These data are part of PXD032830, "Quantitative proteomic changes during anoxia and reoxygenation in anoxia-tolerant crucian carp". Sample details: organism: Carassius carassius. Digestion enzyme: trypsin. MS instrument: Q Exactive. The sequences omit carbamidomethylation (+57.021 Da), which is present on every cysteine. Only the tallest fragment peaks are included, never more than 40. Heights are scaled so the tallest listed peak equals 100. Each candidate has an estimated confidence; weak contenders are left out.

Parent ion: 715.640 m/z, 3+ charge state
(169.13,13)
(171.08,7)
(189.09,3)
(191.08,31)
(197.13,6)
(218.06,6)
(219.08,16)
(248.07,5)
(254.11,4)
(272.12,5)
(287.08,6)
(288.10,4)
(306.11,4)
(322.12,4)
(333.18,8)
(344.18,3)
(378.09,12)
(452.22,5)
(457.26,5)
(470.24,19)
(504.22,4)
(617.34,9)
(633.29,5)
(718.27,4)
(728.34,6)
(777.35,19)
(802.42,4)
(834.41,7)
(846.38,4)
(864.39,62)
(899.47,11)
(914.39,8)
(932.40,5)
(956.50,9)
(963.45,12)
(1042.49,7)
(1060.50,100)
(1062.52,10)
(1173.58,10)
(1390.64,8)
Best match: SMSTTSCGCLPVSGSYHGEK
Confidence in the match: 99%
Other candidates: none
PTMs: only the fixed ones
Explained intensity: 78%
Cleavages seen: 11 of 19
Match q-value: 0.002
Measured neutral mass: 2143.898 Da
Termini: one end was not made by the enzyme
Fragment ions: 1060.50 = y10 | 864.39 = y8 | 191.08 = a2 | 777.35 = y7 | 470.24 = y4 | 219.08 = b2 | 169.13 = internal-PV-28 | 963.45 = y9 | 378.09 = internal-CGC | 1173.58 = y11 | 333.18 = y3 | 1390.64 = y13 | 171.08 = internal-ST-18 | 1042.49 = y10-18 | 197.13 = internal-PV | 218.06 = internal-CG | 452.22 = y4-18 | 248.07 = internal-SC | 633.29 = y5 | 306.11 = b3 | 846.38 = y8-18 | 288.10 = b3-18 | 189.09 = internal-ST